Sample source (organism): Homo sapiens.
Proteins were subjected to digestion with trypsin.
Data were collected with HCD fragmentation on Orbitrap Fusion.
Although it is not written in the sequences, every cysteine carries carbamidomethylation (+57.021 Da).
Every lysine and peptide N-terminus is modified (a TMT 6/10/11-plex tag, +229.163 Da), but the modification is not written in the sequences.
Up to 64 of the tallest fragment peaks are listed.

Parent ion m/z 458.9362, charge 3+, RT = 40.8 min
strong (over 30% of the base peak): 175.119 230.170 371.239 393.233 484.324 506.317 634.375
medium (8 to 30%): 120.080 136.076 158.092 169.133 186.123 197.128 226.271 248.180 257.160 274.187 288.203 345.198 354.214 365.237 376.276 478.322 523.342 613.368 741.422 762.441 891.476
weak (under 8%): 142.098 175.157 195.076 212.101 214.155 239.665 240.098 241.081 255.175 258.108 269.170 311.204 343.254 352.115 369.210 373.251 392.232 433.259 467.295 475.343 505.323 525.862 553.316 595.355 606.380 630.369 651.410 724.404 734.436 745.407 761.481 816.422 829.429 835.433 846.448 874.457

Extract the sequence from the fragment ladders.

With m/z 458.9362 and charge 3+, the precursor has a neutral mass of 1373.787 Da.

y series, C-terminal end first, starting from the mass of water plus a proton (19.018):
y1 175.119: +156.101 = R
y2 274.187: +99.068 = V
y3 371.239: +97.052 = P
y4 484.324: +113.085 = L/I
y5 613.368: +129.044 = E
y6 741.422: +128.054 = Q
Beyond the last y ion, up to the whole peptide (MH+): 633.37 = an unread stretch

b series, N-terminal end first, starting from the mass of a proton (1.007):
b1 393.233: +392.226 = Y with the terminal +229.16
b2 506.317: +113.084 = L/I
b3 634.375: +128.058 = Q
b5 891.476: +257.101 = a gap (could be A + W, or C(+57.02) + P, or E + Q, in either order)

The peptide comes out as YLQQELPVR, calculated mass 1373.787 Da. Telling L from I takes more than these masses.

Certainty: secure, 99%
Assigned peaks:
175.119  y1
274.187  y2
371.239  y3
186.123  y3^2
484.324  y4
613.368  y5
741.422  y6
393.233  b1
506.317  b2
634.375  b3
891.476  b5
158.092  y1-17
257.160  y2-17
354.214  y3-17
467.295  y4-17
595.355  y5-18
724.404  y6-17
745.407  b4-17
874.457  b5-17
365.237  a1
478.322  a2
606.380  a3
169.133  int. PV-28
197.128  int. PV
240.098  int. QE-18
258.108  int. QE
136.076  imm. Y
230.170  cleaved tag